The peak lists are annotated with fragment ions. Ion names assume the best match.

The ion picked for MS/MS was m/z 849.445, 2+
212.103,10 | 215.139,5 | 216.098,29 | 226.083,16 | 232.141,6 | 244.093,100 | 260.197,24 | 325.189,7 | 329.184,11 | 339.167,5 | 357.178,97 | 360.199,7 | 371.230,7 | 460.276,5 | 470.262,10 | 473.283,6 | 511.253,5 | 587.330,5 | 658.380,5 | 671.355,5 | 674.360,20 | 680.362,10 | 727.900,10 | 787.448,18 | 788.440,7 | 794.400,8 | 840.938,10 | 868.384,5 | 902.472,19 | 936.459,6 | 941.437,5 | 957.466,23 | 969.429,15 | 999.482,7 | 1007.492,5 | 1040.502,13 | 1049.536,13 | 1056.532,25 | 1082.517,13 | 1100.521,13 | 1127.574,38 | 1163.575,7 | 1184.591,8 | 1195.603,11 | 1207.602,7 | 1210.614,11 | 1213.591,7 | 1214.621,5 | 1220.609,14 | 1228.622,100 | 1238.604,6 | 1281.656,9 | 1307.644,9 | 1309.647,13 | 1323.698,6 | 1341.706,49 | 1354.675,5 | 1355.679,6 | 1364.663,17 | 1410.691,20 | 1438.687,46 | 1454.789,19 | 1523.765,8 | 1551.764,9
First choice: unidentified
Measured neutral mass: 1696.875 Da

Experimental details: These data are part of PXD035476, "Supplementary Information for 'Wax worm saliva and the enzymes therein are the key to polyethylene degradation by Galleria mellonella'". Sample from Galleria mellonella. The sample: material: saliva; time: larva; medium: beeswax. Digestion: trypsin. Acquired on Q Exactive HF.